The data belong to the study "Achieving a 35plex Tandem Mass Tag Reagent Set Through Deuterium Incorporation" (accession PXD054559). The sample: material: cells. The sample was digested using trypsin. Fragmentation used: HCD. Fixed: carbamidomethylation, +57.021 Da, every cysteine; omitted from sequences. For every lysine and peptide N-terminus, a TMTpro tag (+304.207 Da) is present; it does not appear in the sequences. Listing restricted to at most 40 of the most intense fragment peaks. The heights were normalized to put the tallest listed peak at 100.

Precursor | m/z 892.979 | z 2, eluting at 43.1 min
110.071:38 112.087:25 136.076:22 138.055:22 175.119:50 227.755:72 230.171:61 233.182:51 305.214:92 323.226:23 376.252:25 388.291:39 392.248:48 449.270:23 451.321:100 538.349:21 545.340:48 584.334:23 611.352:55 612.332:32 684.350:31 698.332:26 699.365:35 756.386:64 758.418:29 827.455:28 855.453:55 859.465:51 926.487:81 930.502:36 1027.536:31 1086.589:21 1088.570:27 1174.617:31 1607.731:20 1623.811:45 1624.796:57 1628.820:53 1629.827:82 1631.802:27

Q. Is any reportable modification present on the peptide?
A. Nope.

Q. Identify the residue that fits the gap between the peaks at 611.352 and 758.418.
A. Observed 147.066, residue mass 147.068, matched to phenylalanine (F).

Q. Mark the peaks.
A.
451.321 y1+
611.352 y2+
758.418 y3+
859.465 y4+
930.502 y5+
1086.589 y7+
392.248 b1+
449.270 b2+
612.332 b3+
699.365 b4+
756.386 b5+
855.453 b6+
926.487 b7+
1027.536 b8+
1174.617 b9+
584.334 a3+
827.455 a6+
136.076 imm Y
305.214 whole tag

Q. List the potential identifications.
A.
  SGYSGVATFCK | 0.99

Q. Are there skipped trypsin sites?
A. No missed cleavages.

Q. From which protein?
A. DNA-(apurinic or apyrimidinic site) endonuclease 2 (APEX2, Q9UBZ4), residues 77 to 87.

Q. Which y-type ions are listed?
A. y1, y2, y3, y4, y5 and y7.

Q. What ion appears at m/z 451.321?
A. m/z 451.321 represents y1+, namely the last residue (K), charge 1+.